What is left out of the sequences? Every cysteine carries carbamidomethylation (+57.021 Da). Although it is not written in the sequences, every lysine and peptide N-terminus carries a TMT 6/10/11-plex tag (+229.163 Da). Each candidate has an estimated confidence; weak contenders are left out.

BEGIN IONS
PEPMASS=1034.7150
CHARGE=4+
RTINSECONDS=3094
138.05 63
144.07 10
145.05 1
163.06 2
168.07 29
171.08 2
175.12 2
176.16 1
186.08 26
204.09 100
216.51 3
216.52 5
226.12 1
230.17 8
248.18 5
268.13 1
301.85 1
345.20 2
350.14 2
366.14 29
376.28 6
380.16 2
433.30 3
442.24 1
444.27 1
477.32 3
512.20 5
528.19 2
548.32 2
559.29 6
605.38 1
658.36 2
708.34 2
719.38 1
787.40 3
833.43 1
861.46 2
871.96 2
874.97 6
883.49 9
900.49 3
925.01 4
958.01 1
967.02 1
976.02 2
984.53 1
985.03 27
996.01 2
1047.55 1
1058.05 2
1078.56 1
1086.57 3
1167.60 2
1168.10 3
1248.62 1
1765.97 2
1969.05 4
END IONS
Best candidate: DVDVELFNQTK with an N-glycan of about 2368 Da, composition not settled, taking the precursor as the M+2 isotope peak
Conf.: 90%
Observed mass: 4134.831 Da
Identified fragments: 376.28 is y1+; 477.32 is y2+; 605.38 is y3+; 345.20 is b1+; 444.27 is b2+; 559.29 is b3+; 658.36 is b4+; 787.40 is b5+; 900.49 is b6+; 1047.55 is b7+; 138.05 is HexNAc fragment oxonium; 144.07 is HexNAc fragment oxonium; 168.07 is HexNAc-2H2O oxonium; 186.08 is HexNAc-H2O oxonium; 204.09 is HexNAc oxonium; 366.14 is HexHexNAc oxonium; 512.20 is HexHexNAcFuc oxonium; 528.19 is Hex2HexNAc oxonium; 883.49 is Y0++; 985.03 is Y1++; 1058.05 is Y1+Fuc++; 1086.57 is Y2++; 1167.60 is Y3++; 1248.62 is Y4++; 1765.97 is Y0+; 1969.05 is Y1+; 230.17 is cleaved tag; 1168.10 is Y3++ iso1

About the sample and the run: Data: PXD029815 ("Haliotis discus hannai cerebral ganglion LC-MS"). The material is from Haliotis discus hannai. Sample conditions: run type: fraction series; material: cerebral ganglion; time of day: 00:00 (group D) and 12:00 (group L) mixed in TMT set. Proteins were digested with trypsin. Fragmentation: HCD; instrument: LTQ FT.